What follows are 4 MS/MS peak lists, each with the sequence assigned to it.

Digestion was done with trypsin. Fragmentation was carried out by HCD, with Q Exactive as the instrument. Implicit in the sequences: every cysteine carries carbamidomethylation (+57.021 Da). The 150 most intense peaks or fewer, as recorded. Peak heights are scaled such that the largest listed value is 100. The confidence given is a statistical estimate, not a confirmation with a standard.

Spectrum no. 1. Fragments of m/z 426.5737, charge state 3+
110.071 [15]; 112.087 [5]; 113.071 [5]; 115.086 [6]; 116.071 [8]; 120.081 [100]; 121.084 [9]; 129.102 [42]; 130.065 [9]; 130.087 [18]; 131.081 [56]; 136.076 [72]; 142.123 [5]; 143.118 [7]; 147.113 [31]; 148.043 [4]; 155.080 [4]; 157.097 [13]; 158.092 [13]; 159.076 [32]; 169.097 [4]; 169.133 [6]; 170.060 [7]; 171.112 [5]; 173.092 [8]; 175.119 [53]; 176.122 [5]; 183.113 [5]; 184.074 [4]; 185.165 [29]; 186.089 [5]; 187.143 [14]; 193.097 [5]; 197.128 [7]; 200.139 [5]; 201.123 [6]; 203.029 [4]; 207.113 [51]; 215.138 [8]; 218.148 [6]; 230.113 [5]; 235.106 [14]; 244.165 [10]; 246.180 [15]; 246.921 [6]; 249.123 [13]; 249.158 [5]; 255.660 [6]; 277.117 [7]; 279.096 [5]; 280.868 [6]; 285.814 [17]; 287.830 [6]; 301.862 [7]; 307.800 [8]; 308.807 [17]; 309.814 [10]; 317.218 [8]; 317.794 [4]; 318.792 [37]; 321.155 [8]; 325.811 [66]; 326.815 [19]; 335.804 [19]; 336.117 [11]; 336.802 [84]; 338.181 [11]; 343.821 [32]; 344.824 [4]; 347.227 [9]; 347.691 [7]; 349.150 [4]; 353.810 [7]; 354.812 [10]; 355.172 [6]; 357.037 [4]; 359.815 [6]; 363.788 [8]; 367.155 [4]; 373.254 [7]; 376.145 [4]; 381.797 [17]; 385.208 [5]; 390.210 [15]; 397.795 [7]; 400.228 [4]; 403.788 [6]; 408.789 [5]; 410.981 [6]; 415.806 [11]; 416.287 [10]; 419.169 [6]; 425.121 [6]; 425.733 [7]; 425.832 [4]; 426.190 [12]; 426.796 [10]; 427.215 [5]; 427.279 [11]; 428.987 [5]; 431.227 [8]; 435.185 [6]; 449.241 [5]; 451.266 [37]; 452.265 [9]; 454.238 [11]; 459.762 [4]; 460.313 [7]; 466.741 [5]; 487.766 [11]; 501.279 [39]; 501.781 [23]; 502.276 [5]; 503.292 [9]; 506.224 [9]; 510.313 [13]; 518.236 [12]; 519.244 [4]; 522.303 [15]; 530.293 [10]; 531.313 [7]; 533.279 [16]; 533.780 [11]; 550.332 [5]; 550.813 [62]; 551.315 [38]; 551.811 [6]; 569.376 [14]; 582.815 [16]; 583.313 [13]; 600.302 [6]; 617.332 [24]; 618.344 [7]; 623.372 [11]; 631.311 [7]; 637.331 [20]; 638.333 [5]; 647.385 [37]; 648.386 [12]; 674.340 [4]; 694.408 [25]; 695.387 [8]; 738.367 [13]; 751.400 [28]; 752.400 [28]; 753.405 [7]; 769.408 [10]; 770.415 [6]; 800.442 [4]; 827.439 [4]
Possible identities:
* IVM[Oxidation]RDPVLYR (prob. 0.98)
Modifications: oxidation on M3; Theoretical neutral mass: 1276.6962 Da; Explained intensity: 25%; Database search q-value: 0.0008; Peptide ends: one end was not made by the enzyme
Fragment assignments: 175.119 [y1], 338.181 [y2], 451.266 [y3], 550.332 [y4], 647.385 [y5], 459.762 [y7²⁺], 533.279 [y8²⁺], 582.815 [y9²⁺], 827.439 [b7], 158.092 [y1-NH3], 321.155 [y2-NH3], 501.279 [y8-CH4SO²⁺], 550.813 [y9-CH4SO²⁺], 185.165 [a2], 112.087 [imm. R-NH3], 136.076 [imm. Y], 176.122 [y1 M+1], 452.265 [y3 M+1], 501.781 [y8-CH4SO²⁺ M+1], 533.780 [y8²⁺ M+1], 551.315 [y9-CH4SO²⁺ M+1], 583.313 [y9²⁺ M+1], 648.386 [y5 M+1]

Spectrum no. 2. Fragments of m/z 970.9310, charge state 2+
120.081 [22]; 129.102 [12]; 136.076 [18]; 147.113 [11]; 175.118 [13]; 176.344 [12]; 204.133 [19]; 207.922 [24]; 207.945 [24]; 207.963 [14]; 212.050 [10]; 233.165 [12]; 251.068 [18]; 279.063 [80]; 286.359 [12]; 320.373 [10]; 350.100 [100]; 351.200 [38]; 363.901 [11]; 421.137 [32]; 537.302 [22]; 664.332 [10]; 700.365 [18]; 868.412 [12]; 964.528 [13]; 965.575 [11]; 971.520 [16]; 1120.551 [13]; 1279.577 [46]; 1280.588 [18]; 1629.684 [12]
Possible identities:
* M[Dioxidation]DAAQLTEEGYYSVFGK (prob. 0.90)
Modifications: dioxidation on M1; Theoretical neutral mass: 1939.8510 Da; Explained intensity: 67%; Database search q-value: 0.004
Fragment assignments: 147.113 [y1], 204.133 [y2], 351.200 [y3], 537.302 [y5], 700.365 [y6], 1279.577 [y11], 279.063 [b2], 350.100 [b3], 421.137 [b4], 129.102 [y1-H2O], 251.068 [a2], 120.081 [imm. F], 136.076 [imm. Y], 1280.588 [y11 M+1]

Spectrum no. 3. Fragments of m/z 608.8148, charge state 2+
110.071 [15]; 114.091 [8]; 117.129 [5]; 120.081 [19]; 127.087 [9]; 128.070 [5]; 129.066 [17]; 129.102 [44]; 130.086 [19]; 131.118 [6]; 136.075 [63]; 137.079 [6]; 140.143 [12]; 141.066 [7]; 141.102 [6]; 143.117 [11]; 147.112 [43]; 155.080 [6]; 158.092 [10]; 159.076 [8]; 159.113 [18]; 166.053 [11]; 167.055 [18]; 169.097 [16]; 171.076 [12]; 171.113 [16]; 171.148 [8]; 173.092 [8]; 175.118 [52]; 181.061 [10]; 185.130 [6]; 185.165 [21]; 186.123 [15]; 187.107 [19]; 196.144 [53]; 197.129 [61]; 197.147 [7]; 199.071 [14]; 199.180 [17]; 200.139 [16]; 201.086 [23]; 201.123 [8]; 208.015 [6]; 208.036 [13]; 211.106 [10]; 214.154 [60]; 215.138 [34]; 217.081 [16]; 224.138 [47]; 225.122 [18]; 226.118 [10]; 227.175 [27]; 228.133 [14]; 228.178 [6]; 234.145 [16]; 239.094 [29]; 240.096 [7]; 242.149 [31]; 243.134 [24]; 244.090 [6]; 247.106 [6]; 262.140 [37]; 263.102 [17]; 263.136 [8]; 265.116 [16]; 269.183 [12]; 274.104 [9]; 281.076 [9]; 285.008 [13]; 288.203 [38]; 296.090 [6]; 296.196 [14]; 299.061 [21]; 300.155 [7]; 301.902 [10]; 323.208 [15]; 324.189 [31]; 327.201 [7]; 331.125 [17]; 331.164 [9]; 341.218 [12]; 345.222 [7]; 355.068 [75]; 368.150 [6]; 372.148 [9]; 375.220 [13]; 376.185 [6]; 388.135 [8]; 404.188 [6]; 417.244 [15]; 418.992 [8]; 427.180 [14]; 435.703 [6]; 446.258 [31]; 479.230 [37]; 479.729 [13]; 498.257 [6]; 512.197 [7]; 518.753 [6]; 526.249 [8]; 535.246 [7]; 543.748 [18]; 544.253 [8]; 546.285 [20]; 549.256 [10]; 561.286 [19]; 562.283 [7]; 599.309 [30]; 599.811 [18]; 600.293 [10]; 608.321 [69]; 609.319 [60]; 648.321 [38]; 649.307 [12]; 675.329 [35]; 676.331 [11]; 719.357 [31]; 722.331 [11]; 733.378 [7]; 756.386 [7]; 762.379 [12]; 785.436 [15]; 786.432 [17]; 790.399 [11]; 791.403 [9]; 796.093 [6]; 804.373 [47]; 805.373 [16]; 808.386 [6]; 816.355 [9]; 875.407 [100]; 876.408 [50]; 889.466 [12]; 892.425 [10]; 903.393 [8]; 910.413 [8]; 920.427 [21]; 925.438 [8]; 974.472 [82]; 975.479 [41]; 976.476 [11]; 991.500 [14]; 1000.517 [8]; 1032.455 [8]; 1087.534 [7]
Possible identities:
* QLVAEEEELR at M+1 (prob. 0.99)
Modifications: none; Theoretical neutral mass: 1214.6143 Da; Explained intensity: 32%; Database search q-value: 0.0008
Fragment assignments: 175.118 [y1], 288.203 [y2], 417.244 [y3], 546.285 [y4], 675.329 [y5], 804.373 [y6], 875.407 [y7], 974.472 [y8], 242.149 [b2], 341.218 [b3], 158.092 [y1-NH3], 479.230 [y8-NH3²⁺], 224.138 [b2-H2O], 225.122 [b2-NH3], 323.208 [b3-H2O], 324.189 [b3-NH3], 910.413 [b8-H2O], 214.154 [a2], 599.309 [parent-H2O²⁺], 300.155 [internal VAE], 388.135 [internal EEE], 479.729 [y8-NH3²⁺ M+1], 599.811 [parent-H2O²⁺ M+1], 676.331 [y5 M+1], 805.373 [y6 M+1], 876.408 [y7 M+1], 975.479 [y8 M+1], 976.476 [y8 M+2]

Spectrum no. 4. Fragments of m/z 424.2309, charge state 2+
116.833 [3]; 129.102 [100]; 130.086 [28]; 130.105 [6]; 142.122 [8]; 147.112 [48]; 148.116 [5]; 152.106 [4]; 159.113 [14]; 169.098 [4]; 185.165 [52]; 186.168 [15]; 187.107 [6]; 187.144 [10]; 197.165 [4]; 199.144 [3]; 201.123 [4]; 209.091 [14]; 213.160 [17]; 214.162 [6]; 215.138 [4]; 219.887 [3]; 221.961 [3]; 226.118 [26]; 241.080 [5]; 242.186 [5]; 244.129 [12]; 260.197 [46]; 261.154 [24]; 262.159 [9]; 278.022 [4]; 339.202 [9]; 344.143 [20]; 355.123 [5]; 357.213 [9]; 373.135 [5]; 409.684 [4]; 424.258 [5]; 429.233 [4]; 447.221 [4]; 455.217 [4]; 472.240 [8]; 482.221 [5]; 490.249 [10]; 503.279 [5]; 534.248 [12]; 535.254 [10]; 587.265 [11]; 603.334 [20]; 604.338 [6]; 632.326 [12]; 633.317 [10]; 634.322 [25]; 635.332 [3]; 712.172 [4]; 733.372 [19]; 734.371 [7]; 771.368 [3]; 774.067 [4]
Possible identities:
* LTEENIK at M+1 (prob. 0.85)
* none of these (prob. 0.15)
Modifications: none; Theoretical neutral mass: 845.4494 Da; Explained intensity: 45%; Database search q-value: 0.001
Fragment assignments: 147.112 [y1], 260.197 [y2], 503.279 [y4], 632.326 [y5], 733.372 [y6], 215.138 [b2], 587.265 [b5], 129.102 [y1-H2O], 130.086 [y1-NH3], 242.186 [y2-H2O], 357.213 [y3-NH3], 455.217 [b4-H2O], 187.144 [a2], 355.123 [internal EEN-H2O], 373.135 [internal EEN], 130.105 [y1-H2O M+1], 148.116 [y1 M+1], 734.371 [y6 M+1]